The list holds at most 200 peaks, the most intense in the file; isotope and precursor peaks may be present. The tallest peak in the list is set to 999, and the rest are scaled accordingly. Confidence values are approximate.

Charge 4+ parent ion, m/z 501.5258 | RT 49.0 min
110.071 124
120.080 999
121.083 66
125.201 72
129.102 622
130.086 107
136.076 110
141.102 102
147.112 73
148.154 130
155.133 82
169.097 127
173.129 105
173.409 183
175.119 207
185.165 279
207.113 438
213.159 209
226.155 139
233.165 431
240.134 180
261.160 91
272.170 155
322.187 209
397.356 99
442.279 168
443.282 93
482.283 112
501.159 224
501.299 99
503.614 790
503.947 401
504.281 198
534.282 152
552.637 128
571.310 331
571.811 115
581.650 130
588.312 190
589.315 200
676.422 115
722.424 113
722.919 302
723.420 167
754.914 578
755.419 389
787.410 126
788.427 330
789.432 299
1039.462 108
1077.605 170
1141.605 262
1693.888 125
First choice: LFSFPAAKPKEPTM(ox)VAPR
Estimated confidence: 0.99
Modified residues: oxidation on M14
Molecular formula: C93H147N23O24S
Theoretical neutral mass: 2002.0710 Da
Error: +1.5 ppm
Explained intensity: 60%
Marked peaks:
- 120.080: imm. F
- 121.083: imm. F iso1
- 141.102: internal PA-CO
- 169.097: internal PA
- 175.119: y1
- 226.155: internal KP
- 233.165: a2
- 240.134: internal PAA
- 261.160: b2
- 272.170: y2
- 442.279: y4
- 443.282: y4 iso1
- 503.614: y14³⁺
- 503.947: y14³⁺ iso1
- 504.281: y14³⁺ iso2
- 552.637: y15³⁺
- 571.310: y10²⁺
- 571.811: y10²⁺ iso1
- 581.650: y16³⁺
- 589.315: y5
- 722.919: y14-CH4SO²⁺
- 723.420: y7-CH4SO
- 754.914: y14²⁺
- 755.419: y14²⁺ iso1
- 787.410: y7
- 1077.605: y10-CH4SO
- 1141.605: y10

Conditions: In terms of species, the sample is from Homo sapiens. The sample: strain: HepG2; material: cell lysate; extract: RNA pulldown, in-gel tryptic digest. Digested with trypsin. Run on Orbitrap Fusion, fragmented with HCD.